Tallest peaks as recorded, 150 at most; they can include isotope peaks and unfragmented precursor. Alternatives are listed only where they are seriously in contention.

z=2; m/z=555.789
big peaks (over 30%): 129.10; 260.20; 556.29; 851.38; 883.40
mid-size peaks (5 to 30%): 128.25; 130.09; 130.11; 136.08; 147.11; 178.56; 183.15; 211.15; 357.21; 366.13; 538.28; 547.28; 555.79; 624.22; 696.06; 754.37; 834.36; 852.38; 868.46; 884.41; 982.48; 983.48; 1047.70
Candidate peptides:
#1 KVEESYDLK, probability 99%
Modified residues: none
Measured neutral mass: 1109.563 Da
Order not shown by the fragments: E4-S5, Y6-D7
Assignments: y1-H2O (129.10); y2 (260.20); y7 (883.40); b7 (851.38); y1 (147.11); precursor++ (555.79); y8 (982.48); y8 M+1 (983.48); b7 M+1 (852.38); y1-NH3 (130.09); precursor-NH3++ (547.28); b7-NH3 (834.36); y1-H2O M+1 (130.11); y6 (754.37); b3 (357.21); int. SYD (366.13); immonium Y (136.08); y4 (538.28); b2-NH3 (211.15)

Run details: Protease: trypsin. Instrument: Orbitrap Exploris 480; fragmentation: HCD.